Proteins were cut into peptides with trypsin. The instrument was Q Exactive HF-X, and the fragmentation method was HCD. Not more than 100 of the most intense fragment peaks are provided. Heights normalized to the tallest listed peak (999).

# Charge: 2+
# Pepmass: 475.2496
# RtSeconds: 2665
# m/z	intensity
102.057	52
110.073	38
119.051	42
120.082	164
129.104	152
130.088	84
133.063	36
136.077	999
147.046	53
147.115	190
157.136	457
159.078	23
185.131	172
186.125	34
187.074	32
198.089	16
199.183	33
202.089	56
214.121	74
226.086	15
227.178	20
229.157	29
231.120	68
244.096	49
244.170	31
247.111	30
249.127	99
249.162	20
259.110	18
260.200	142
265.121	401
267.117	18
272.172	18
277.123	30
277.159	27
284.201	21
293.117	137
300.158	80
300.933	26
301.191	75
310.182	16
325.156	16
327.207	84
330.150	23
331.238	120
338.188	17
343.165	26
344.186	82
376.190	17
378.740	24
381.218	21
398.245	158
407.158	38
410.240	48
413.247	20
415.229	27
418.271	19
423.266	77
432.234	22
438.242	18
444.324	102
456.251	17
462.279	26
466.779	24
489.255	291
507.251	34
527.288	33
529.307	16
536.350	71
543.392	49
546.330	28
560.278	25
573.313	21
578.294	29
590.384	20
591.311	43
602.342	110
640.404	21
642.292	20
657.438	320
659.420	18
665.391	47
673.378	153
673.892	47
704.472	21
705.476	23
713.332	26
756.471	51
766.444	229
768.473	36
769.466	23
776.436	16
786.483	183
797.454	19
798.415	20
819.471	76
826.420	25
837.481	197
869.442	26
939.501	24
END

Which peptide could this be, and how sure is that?
1. EFAIGMGPK | 99%

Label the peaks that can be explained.
147.12 = y1 | 244.17 = y2 | 301.19 = y3 | 432.23 = y4 | 489.26 = y5 | 602.34 = y6 | 673.38 = y7 | 277.12 = b2 | 129.10 = y1-H2O | 130.09 = y1-NH3 | 259.11 = b2-H2O | 330.15 = b3-H2O | 102.06 = a1 | 249.13 = a2 | 120.08 = imm(F)
Probably co-isolated: AIDAILIAHEKND, charge 3, m/z 474.93; its peaks: 185.13 = b2 | 300.16 = b3 | 376.19 = y3 | 642.29 = y5 | 713.33 = y6 | 826.42 = y7 | 939.50 = y8